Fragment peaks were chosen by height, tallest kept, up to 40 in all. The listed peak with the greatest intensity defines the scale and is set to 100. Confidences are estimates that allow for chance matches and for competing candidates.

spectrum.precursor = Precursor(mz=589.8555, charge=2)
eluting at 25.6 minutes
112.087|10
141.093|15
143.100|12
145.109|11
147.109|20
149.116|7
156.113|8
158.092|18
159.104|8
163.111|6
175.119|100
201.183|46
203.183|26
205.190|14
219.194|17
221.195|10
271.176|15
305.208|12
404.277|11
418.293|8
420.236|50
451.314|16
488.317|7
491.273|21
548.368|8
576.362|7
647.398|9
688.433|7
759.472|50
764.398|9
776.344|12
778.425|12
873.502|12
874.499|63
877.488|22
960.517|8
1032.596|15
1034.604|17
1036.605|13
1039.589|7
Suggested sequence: (itraq8)-DAVTSLIR
Confidence: very strong, 99%
Modified residues: an iTRAQ 8-plex tag on the N-terminus
Precursor error: -0.8 ppm
Share of listed intensity explained: 41%
Bond coverage: 5 of 7
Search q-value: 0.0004
Protein match: Phycobilisome core component (apcF, B0JFY1)
Measured neutral mass: 1177.696 Da
Order not shown by the fragments: V3-T4
Assigned peaks:
112.087|10 = immonium R-NH3
141.093|15 = unassigned
143.100|12 = unassigned
145.109|11 = unassigned
147.109|20 = unassigned
149.116|7 = unassigned
156.113|8 = unassigned
158.092|18 = y1-NH3
159.104|8 = unassigned
163.111|6 = unassigned
175.119|100 = y1
201.183|46 = unassigned
203.183|26 = unassigned
205.190|14 = unassigned
219.194|17 = unassigned
221.195|10 = unassigned
271.176|15 = y2-NH3
305.208|12 = unassigned
404.277|11 = unassigned
418.293|8 = unassigned
420.236|50 = b1
451.314|16 = unassigned
488.317|7 = y4
491.273|21 = b2
548.368|8 = unassigned
576.362|7 = unassigned
647.398|9 = unassigned
688.433|7 = y6
759.472|50 = y7
764.398|9 = unassigned
776.344|12 = unassigned
778.425|12 = b5
873.502|12 = b6-H2O
874.499|63 = unassigned
877.488|22 = unassigned
960.517|8 = unassigned
1032.596|15 = unassigned
1034.604|17 = unassigned
1036.605|13 = unassigned
1039.589|7 = unassigned

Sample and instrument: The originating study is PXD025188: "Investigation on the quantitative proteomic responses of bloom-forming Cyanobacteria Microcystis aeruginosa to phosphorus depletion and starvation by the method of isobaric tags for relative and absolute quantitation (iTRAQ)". The sample was taken from Microcystis aeruginosa. The sample was digested using trypsin. Acquisition details: instrument Q Exactive HF, fragmentation HCD.